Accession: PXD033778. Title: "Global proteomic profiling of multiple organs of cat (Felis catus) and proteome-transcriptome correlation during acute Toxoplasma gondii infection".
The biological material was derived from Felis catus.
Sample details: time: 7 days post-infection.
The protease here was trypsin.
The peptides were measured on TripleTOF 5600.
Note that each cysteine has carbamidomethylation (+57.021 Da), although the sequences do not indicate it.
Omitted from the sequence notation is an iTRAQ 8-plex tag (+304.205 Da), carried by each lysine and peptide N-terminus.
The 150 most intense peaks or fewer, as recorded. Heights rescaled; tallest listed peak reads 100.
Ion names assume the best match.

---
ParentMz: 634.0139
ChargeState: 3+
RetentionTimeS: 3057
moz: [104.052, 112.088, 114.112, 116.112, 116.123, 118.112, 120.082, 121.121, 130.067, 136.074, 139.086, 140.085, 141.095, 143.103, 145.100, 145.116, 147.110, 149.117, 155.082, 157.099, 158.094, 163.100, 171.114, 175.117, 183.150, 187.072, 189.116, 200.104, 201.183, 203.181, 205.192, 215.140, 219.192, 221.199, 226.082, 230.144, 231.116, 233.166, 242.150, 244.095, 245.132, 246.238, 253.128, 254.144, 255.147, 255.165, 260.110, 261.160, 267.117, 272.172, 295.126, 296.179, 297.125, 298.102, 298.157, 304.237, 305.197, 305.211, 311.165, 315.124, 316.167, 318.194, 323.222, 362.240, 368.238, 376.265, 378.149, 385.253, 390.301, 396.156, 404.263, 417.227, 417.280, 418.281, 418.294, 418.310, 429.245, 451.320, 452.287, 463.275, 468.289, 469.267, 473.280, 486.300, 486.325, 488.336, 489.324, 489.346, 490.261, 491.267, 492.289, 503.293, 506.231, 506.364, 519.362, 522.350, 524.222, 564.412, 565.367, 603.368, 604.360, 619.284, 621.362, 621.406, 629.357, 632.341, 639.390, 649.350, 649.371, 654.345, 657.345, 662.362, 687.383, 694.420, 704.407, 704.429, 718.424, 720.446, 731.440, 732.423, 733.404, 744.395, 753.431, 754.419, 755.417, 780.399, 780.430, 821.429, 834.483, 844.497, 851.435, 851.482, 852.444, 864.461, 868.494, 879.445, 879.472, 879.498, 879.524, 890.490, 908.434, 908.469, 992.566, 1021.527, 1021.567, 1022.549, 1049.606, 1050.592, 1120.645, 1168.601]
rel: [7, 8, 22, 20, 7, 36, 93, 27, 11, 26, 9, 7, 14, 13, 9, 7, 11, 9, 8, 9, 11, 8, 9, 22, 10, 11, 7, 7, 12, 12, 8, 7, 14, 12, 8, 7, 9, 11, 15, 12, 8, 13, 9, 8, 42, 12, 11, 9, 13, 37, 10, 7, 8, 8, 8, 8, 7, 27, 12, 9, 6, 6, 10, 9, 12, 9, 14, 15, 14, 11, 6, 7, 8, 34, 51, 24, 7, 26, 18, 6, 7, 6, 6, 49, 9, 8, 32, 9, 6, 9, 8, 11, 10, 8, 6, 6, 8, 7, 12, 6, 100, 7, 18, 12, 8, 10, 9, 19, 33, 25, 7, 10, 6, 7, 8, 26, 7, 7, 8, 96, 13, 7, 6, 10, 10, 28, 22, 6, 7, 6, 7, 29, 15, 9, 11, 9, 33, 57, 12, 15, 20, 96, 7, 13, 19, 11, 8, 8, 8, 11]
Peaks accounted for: 175.117 [y(1)], 272.172 [y(2)], 385.253 [y(3)], 486.300 [y(4)], 649.371 [y(5)], 780.399 [y(6)], 851.435 [y(7)], 908.469 [y(8)], 1021.567 [y(9)], 1168.601 [y(10)], 418.294 [b(1)], 604.360 [b(3)], 732.423 [b(4)], 879.498 [b(5)], 992.566 [b(6)], 1049.606 [b(7)], 1120.645 [b(8)], 158.094 [y(1)-17], 255.147 [y(2)-17], 468.289 [y(4)-18], 632.341 [y(5)-17], 417.227 [y(7)-18^2+], 390.301 [a(1)], 704.429 [a(4)], 171.114 [internal LG], 187.072 [internal AD], 215.140 [internal TL], 233.166 [internal FL-28], 242.150 [internal LGA], 261.160 [internal FL], 378.149 [internal MYT-18], 396.156 [internal MYT], 104.052 [immonium M], 112.088 [immonium R-17], 136.074 [immonium Y], 305.211 [cleaved tag], 114.112 [tag reporter], 116.112 [tag reporter], 118.112 [tag reporter], 121.121 [tag reporter]
Best candidate: IADQFLGAMYTLPR (confidence 0.99)
Chemical formula: C80[13C]7H138N21[15N]O23S; Monoisotopic mass: 1899.0231 Da; Precursor mass error: -1.7 ppm; Bonds covered: 12 of 13; Source protein: SWIRM domain-containing protein (KDM1A, A0ABI7ZWI5); Observed mass: 1899.020 Da